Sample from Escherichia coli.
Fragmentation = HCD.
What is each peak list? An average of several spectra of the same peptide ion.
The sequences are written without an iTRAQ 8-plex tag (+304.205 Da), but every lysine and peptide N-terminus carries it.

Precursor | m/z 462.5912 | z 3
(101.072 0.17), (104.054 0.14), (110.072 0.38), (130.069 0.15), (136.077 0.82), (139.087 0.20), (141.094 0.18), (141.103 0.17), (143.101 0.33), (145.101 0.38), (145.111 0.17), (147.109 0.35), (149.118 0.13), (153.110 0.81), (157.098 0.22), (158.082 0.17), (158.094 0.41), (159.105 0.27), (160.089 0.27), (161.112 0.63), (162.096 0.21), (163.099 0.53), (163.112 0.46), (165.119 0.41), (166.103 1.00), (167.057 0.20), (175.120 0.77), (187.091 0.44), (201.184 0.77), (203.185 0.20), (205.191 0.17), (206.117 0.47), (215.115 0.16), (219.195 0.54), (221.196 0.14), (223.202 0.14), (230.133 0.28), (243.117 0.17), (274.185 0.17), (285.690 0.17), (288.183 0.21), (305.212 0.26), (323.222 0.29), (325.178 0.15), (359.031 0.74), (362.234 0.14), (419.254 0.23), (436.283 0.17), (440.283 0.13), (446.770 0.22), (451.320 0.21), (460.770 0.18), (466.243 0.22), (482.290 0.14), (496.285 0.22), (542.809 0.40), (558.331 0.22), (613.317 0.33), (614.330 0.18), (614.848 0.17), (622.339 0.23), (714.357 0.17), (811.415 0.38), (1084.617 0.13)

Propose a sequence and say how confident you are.
NRPTFAYGR
Confidence: 99%

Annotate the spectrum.
136.077: imm Y
158.094: y1-17
175.120: y1
215.115: y2-17
288.183: b2^2+
305.212: tag ion
419.254: b1
460.770: b5^2+
466.243: y4
496.285: b6^2+
558.331: b2-17
613.317: y5
614.330: y5 isotope
714.357: y6
811.415: y7

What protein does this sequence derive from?
Hydrogenase-2 small chain (hybO, P69741), residues 218 to 226.